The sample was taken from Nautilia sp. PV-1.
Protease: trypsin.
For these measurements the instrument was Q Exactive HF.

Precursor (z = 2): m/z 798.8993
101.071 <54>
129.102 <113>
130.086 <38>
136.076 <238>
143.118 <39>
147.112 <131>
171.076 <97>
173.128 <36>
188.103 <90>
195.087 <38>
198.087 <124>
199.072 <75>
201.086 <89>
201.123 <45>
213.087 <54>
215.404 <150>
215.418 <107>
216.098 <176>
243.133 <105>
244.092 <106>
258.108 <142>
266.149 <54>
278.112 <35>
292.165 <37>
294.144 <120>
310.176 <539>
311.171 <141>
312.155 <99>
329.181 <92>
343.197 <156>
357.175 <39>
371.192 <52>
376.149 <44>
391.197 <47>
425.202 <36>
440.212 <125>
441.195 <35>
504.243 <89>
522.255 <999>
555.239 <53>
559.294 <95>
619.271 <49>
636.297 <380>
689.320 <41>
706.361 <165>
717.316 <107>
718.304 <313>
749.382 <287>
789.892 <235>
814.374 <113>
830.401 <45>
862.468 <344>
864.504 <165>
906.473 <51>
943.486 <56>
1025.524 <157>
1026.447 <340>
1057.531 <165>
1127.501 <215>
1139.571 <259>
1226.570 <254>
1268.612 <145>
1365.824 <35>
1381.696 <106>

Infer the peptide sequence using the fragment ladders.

With m/z 798.8993 and charge 2+, the precursor has a neutral mass of 1595.784 Da.

y ladder from the C-terminus, baseline water + proton = 19.018:
y1 147.112: +128.094 = K
y2 310.176: +163.064 = Y
y3 425.202: +115.026 = D
y4 522.255: +97.053 = P
y5 636.297: +114.042 = N
y6 749.382: +113.085 = L/I
y7 862.468: +113.086 = L/I
y8 1025.524: +163.056 = Y
y9 1139.571: +114.047 = N
y10 1268.612: +129.041 = E
y11 1381.696: +113.084 = L/I
MH+ minus the last y ion: 215.10 = possibly N + T, or Q + S

b series (read from the N-terminus; start 1.007, a proton):
b2 216.098: +215.091 = possibly N + T, or Q + S
b3 329.181: +113.083 = L/I

These steps get as far as <gap 215.091>LENYLLNPDYK, leaving the gaps open. Each L may be isoleucine.

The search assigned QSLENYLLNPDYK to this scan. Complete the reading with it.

- QS: calculated 215.091, observed 215.091
The peptide's calculated mass is 1595.783 Da.

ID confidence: 0.99
Ions assigned: 101.071 [a1], 129.102 [y1-H2O], 130.086 [y1-NH3], 136.076 [imm Y], 147.112 [y1], 173.128 [internal-SL-CO], 188.103 [a2], 198.087 [b2-H2O], 199.072 [b2-NH3], 201.123 [internal-SL], 213.087 [internal-PD], 216.098 [b2], 243.133 [internal-LE], 244.092 [internal-EN], 278.112 [internal-NY], 292.165 [y2-H2O], 310.176 [y2], 311.171 [b3-H2O], 312.155 [b3-NH3], 329.181 [b3], 357.175 [internal-LEN], 376.149 [internal-PDY], 391.197 [internal-NYL], 425.202 [y3], 440.212 [b4-H2O], 441.195 [b4-NH3], 504.243 [y4-H2O], 522.255 [y4], 555.239 [b5-NH3], 619.271 [y5-NH3], 636.297 [y5], 717.316 [b6-H2O], 718.304 [b6-NH3], 749.382 [y6], 789.892 [precursor-H2O++], 830.401 [b7-H2O], 862.468 [y7], 943.486 [b8-H2O], 1025.524 [y8], 1057.531 [b9-H2O], 1139.571 [y9], 1268.612 [y10], 1381.696 [y11]